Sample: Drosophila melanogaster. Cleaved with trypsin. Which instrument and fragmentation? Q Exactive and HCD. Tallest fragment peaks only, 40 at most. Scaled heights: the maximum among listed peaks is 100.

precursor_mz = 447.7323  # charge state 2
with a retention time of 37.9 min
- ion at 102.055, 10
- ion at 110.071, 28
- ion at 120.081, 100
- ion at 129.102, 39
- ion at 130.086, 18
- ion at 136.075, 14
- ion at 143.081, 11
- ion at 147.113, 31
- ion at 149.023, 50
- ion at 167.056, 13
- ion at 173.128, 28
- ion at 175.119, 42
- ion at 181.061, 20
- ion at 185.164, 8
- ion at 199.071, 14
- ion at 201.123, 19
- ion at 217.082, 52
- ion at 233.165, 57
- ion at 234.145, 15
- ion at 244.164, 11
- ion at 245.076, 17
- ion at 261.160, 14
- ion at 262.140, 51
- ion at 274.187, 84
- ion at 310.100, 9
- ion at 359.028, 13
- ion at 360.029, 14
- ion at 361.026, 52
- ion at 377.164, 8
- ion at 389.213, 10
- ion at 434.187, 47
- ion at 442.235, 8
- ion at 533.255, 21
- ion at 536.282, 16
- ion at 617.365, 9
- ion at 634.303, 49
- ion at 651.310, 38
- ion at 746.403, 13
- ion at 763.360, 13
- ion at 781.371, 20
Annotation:
* 147.113 = y1
* 262.140 = y2
* 377.164 = y3
* 434.187 = y4
* 533.255 = y5
* 634.303 = y6
* 781.371 = y7
* 261.160 = b2
* 129.102 = y1-H2O
* 130.086 = y1-NH3
* 763.360 = y7-H2O
* 233.165 = a2
* 120.081 = F immonium
Call: IFTVGDDK (prob. 99%)
Modified residues: none | Intensity explained: 43% | Bonds covered: 7 of 7 | Order taken from the database: none